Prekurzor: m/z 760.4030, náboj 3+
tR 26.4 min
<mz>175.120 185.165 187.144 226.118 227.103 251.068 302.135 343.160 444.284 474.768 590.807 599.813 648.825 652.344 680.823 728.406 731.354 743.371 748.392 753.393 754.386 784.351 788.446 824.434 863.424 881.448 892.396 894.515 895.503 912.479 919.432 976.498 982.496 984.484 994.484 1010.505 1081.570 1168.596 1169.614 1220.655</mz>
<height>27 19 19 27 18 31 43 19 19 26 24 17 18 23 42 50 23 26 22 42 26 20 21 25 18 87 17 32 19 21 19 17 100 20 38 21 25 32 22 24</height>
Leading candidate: GDLGLVKGHAYSVTGATTVNYR (high)
Theoretical neutral mass: 2278.1706 Da
Precursor error: +7.3 ppm
Intensity explained: 43%
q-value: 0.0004
Peak assignments:
  175.120 y1
  343.160 b4
  474.768 b10²⁺
  590.807 b12-H2O²⁺
  599.813 b12²⁺
  652.344 y5
  753.393 y6
  754.386 precursor-H2O³⁺
  824.434 y7
  881.448 y8
  912.479 y17²⁺
  982.496 y9
  1081.570 y10
  1168.596 y11

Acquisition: The sample originates from Pocillopora acuta. Recorded for this sample: material: whole larvae (pool of 10); time: planula larva. Protease for the digest: trypsin. MS instrument: Q Exactive HF | fragmentation: HCD.